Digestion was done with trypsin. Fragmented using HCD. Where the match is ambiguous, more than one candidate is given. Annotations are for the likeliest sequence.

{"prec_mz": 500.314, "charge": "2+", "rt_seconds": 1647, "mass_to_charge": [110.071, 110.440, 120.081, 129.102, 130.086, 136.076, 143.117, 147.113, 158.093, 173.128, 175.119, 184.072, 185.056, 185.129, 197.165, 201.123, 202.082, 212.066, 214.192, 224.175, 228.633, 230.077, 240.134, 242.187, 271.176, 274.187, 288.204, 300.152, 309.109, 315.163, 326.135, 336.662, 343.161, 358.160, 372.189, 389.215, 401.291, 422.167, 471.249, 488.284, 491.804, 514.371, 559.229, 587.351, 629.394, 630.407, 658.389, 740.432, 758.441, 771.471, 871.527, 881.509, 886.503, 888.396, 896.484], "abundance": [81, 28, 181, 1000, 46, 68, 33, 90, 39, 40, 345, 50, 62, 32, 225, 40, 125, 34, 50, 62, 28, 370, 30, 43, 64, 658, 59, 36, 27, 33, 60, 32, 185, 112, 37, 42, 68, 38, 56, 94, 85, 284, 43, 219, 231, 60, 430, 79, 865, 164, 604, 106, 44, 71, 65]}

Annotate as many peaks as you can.
158.093: y1-NH3
175.119: y1
214.192: a2
224.175: b2-H2O
242.187: b2
271.176: y2-NH3
288.204: y2
358.160: int. IED
401.291: y3
471.249: int. IEDI
491.804: precursor-NH3^2
514.371: y4
629.394: y5
740.432: y6-H2O
758.441: y6
871.527: y7

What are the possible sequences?
#1 KIEDIIIR (confidence 99%)
Probably co-isolated: NDLAVVDVR, charge 2, m/z 500.78; its peaks: b2 230.077, y2 274.187, b3 343.161, y3 389.215, y4 488.284, y5 587.351, y6 658.389, y7 771.471, y8 886.503